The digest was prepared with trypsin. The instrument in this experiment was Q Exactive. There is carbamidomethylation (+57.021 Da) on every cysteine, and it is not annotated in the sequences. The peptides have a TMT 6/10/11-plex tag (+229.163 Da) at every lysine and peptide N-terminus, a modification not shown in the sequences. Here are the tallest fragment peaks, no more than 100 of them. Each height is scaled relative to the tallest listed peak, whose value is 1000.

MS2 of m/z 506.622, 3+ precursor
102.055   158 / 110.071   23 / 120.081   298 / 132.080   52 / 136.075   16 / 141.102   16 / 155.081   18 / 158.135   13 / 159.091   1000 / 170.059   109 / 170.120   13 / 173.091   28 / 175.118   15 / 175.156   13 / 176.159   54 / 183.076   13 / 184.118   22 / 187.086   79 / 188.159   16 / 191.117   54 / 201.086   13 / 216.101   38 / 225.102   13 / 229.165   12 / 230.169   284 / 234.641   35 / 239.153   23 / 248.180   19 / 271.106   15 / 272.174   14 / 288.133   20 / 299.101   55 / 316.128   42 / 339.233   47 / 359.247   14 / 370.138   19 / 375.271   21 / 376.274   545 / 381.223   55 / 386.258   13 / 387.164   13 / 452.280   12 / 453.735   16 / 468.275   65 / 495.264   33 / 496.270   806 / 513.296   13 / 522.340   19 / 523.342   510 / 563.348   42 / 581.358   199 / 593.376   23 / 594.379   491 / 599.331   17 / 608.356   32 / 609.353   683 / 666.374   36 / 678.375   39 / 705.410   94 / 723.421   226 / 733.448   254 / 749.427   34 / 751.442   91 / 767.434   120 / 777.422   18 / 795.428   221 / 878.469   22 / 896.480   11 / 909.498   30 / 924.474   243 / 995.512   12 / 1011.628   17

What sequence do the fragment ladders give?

A precursor at m/z 506.622 with charge 3+ means a neutral mass of 1516.844 Da.

y series, read from the C-terminus, starting from water plus a proton (19.018):
y1 376.274: +357.256 = K(+229.16)
y2 523.342: +147.068 = F
y3 594.379: +71.037 = A
y4 723.421: +129.042 = E
y5 909.498: +186.077 = W
Interval from the last y ion to the full peptide (MH+): 608.35 = a stretch that the mass alone does not identify

b series | from N-terminus | start H+ (1.007):
b2 496.270: +495.263 = a gap consistent with E + H, after taking off the terminal +229.16
b3 609.353: +113.083 = L/I
b4 795.428: +186.075 = W
b5 924.474: +129.046 = E
b6 995.512: +71.038 = A
MH+ less water exceeds the last b ion by 504.33, corresponding to a gap consistent with F + K(+229.16)

What the steps support is <gap 495.263>LWEAFK; they leave the rest open. Read L as L or I.

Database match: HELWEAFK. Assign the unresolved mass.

495.263 = [TMT6plex]-HE (calculated 495.264)
Calculated mass 1516.844 Da; observed 1516.844 Da.

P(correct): 0.99
Marked peaks: 102.055 (imm. E); 110.071 (imm. H); 120.081 (imm. F); 159.091 (imm. W); 173.091 (int. EA-CO); 183.076 (int. EA-H2O); 184.118 (b1^2); 201.086 (int. EA); 230.169 (whole tag); 288.133 (int. WE-CO); 316.128 (int. WE); 339.233 (a1); 359.247 (y1-NH3); 376.274 (y1); 387.164 (int. WEA); 453.735 (b5-H2O^2); 468.275 (a2); 496.270 (b2); 523.342 (y2); 581.358 (a3); 594.379 (y3); 609.353 (b3); 705.410 (y4-H2O); 723.421 (y4); 767.434 (a4); 777.422 (b4-H2O); 795.428 (b4); 896.480 (a5); 909.498 (y5); 924.474 (b5); 995.512 (b6)